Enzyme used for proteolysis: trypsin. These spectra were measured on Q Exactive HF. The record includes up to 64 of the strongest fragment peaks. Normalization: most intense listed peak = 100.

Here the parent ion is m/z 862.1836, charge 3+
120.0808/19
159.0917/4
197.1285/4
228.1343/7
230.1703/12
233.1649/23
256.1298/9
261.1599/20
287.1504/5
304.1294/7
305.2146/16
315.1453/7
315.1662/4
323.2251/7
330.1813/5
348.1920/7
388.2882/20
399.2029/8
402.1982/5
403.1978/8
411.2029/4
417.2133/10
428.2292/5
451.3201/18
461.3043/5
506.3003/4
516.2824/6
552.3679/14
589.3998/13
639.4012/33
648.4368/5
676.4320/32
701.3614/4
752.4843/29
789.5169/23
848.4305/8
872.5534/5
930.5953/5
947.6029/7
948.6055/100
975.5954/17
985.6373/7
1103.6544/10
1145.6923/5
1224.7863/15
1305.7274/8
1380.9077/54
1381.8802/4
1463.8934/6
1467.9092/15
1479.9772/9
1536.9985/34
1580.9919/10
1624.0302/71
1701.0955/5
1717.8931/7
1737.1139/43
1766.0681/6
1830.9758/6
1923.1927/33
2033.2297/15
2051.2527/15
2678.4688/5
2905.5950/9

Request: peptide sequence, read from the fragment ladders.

Since the precursor at m/z 862.1836 has charge 3+, its neutral mass is 2583.529 Da.

The y series is read from the C-terminus and starts from water plus a proton (19.018):
y1 451.3201: +432.3023 = K(+304.21)
y2 552.3679: +101.0478 = T
y3 639.4012: +87.0333 = S
y4 752.4843: +113.0831 = L/I
y6 948.6055: +196.1212 = a gap (could be P + V, in either order)
y7 1380.9077: +432.3022 = K(+304.21)
y8 1479.9772: +99.0695 = V
y9 1536.9985: +57.0213 = G
y10 1624.0302: +87.0317 = S
y11 1737.1139: +113.0837 = L/I
y12 1923.1927: +186.0788 = W
y13 2051.2527: +128.0600 = Q
Gap between the last y ion and the whole peptide (MH+): 533.28 = a gap that this step does not resolve

The b series goes from the N-terminus, and its starting value is a proton (1.007):
b2 261.1599: +260.1526 = a gap (could be F + L/I, in either order)
b3 348.1920: +87.0321 = S
b? 848.4305: +500.2385 = a gap that this step does not resolve

Given the precursor mass, the b ion at 348.1920 and the y ion at 2051.2527 break bonds that are 186.10 apart: a gap (could be W, or S + V, in either order)

Combined: <260.1526>S<186.10>QWLSGVK(tmtpro)<196.1212>LSTK(tmtpro). These steps give only the mass of each gap. Read L as L or I.

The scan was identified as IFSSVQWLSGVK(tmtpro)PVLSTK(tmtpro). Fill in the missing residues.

The gap of 260.1526 is IF, calculated 260.152.
The gap of 186.10 is SV, calculated 186.100.
The gap of 196.1212 is PV, calculated 196.121.
The peptide's calculated mass is 2583.529 Da.

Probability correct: 99%
Interpreted peaks:
y1: 451.3201
y2: 552.3679
y3: 639.4012
y4: 752.4843
y6: 948.6055
y7: 1380.9077
y8: 1479.9772
y9: 1536.9985
y10: 1624.0302
y11: 1737.1139
y12: 1923.1927
y13: 2051.2527
b2: 261.1599
b3: 348.1920
b7: 848.4305
y6-H2O: 930.5953
y13-H2O: 2033.2297
b3-H2O: 330.1813
b4-H2O: 417.2133
b5-H2O: 516.2824
a2: 233.1649
internal-PV: 197.1285
internal-VQ: 228.1343
internal-QW-CO: 287.1504
internal-QW: 315.1453
internal-SVQ: 315.1662
internal-SSVQ: 402.1982
internal-QWL: 428.2292
internal-GVK(tmtpro): 589.3998
internal-SGVK(tmtpro): 676.4320
imm F: 120.0808
imm W: 159.0917
tag ion: 305.2146